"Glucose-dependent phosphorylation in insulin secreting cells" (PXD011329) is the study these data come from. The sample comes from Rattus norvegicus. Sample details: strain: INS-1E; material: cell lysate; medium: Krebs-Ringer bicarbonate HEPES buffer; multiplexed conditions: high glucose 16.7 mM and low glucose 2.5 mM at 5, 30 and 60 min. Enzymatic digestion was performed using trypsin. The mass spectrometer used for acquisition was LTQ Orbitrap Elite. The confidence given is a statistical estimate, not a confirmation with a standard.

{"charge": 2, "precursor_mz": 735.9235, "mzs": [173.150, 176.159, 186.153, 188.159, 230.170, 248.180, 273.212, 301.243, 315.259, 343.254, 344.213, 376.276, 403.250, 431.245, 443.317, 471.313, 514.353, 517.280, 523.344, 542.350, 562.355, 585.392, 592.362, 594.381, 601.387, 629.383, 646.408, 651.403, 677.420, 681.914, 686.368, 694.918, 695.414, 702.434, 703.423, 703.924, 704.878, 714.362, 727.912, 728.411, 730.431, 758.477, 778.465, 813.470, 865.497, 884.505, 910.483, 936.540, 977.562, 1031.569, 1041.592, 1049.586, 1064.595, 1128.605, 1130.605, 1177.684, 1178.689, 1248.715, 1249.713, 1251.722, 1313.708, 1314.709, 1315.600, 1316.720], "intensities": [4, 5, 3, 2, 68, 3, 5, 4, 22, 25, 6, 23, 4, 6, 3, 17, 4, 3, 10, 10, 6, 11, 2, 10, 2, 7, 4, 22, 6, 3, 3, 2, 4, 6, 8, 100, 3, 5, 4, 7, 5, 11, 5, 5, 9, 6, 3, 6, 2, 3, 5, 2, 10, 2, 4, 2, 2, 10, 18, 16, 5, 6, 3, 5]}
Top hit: (+229.16)-IQASTM(+15.99)AFK(+229.16) 99%
Monoisotopic mass: 1469.8318 Da
Precursor error: +0.5 ppm
Explained intensity: 62%
Cleavages seen: 8 of 8
Protein: Transgelin-2 (Tagln2, Q5XFX0)
Protein's organism: Rattus norvegicus
Measured neutral mass: 1469.832 Da
Marked peaks: 230.170 [tag ion], 315.259 [a1], 343.254 [b1], 376.276 [y1], 443.317 [a2], 471.313 [b2], 514.353 [a3], 523.344 [y2], 542.350 [b3], 594.381 [y3], 601.387 [a4], 629.383 [b4], 677.420 [y4-64], 702.434 [a5], 703.924 [p-64^2+], 730.431 [b5], 778.465 [y5-64], 813.470 [b6-64], 865.497 [y6-64], 884.505 [b7-64], 936.540 [y7-64], 1031.569 [b8-64], 1064.595 [y8-64]